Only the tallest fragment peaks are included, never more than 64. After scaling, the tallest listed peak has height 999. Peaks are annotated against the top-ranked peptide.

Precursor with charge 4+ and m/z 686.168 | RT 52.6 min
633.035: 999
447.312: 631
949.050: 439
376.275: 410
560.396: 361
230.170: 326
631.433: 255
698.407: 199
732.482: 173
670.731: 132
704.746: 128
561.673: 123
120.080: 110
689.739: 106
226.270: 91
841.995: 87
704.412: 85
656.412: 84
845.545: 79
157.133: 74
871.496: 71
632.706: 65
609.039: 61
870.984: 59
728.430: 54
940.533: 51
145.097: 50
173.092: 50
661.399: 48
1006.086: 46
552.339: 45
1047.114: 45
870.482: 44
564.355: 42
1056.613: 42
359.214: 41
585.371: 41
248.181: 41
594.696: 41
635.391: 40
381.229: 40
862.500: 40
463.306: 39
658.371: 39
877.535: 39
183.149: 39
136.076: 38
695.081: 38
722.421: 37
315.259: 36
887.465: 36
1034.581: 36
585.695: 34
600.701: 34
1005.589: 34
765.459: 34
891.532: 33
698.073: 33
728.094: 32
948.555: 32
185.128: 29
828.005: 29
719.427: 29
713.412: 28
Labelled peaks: 376.28 (y1 +K[+229.1629]), 447.31 (y2 +A), 560.40 (y3 +L), 631.43 (y4 +A), 732.48 (y5 +T), 359.21 (b1 +[+229.1629]-E), 381.23 (b4^2 +VFR), 842.00 (b11^2), 561.67 (b11^3), 891.53 (b12^2 +V), 594.70 (b12^3), 949.05 (b13^2 +D), 633.04 (b13^3), 1005.59 (b14^2 +L), 670.73 (b14^3), 704.41 (b15^3 +T), 728.09 (b16^3 +A), 698.41 (y12-H2O^2), 656.41 (b7-NH3^2), 940.53 (b13-NH3^2), 1047.11 (b15-H2O^2), 145.10 (int(TA-CO)), 157.13 (int(AL-CO)), 173.09 (int(TA)), 185.13 (int(AL)), 120.08 (immonium F), 230.17 (whole tag), 704.75 (b15^3+i), 728.43 (b16^3+i), 1006.09 (b14^2+i)
Proposed sequence: [+229.1629]-EVFRPLK[+229.1629]PAGEVDLTALAK[+229.1629] - confident
Chemical formula: C118[13C]12H216N27[15N]3O33
Monoisotopic mass: 2740.6460 Da
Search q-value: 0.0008
Precursor neutral mass: 2740.643 Da
Order not shown by the fragments: V2-R4, P5-E11

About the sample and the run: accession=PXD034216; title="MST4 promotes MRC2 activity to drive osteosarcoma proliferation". The analysed material came from Homo sapiens. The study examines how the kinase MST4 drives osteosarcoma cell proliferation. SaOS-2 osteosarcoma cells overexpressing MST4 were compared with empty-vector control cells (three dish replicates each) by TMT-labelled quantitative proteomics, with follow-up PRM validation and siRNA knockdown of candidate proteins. Sample conditions: strain: SaOS-2; material: osteosarcoma cells; tmt mix: MST4 overexpression and empty vector control, three replicates each. Proteolysis: trypsin. The instrument in this experiment was Orbitrap Fusion; ions were fragmented by HCD.